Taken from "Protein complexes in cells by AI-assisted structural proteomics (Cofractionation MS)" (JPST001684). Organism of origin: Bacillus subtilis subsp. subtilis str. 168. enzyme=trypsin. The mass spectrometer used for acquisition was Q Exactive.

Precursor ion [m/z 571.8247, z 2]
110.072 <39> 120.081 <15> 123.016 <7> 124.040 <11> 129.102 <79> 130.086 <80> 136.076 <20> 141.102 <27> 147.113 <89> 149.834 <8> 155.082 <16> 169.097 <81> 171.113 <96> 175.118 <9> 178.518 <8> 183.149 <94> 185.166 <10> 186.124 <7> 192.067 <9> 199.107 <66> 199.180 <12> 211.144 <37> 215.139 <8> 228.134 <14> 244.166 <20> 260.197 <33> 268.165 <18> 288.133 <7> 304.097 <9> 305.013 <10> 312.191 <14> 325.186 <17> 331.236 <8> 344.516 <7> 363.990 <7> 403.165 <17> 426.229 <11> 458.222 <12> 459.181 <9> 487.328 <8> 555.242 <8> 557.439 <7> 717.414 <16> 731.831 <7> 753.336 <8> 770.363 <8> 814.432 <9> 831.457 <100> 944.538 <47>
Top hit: TPINTENIIK
Chance of being right: 99%
PTMs: none
Chemical formula: C50H87N13O17
Monoisotopic mass: 1141.6343 Da
Error: +0.5 ppm
Share of listed intensity explained: 66%
Bonds covered: 7 of 9
Protein match: Molybdopterin synthase catalytic subunit (moaE, O31705)
Position in protein: 9-18
Species: Bacillus subtilis
Precursor neutral mass: 1141.635 Da
Order not fixed by the main ion series: T1-P2, T5-E6
Interpreted peaks: 129.102 y1-H2O, 130.086 y1-NH3, 147.113 y1, 171.113 a2, 183.149 internal PI-CO, 199.107 b2, 211.144 internal PI, 228.134 internal IN, 260.197 y2, 312.191 b3, 325.186 internal PIN, 458.222 internal INTE, 459.181 internal NTEN, 487.328 y4, 717.414 y6, 753.336 b7-NH3, 770.363 b7, 814.432 y7-NH3, 831.457 y7, 944.538 y8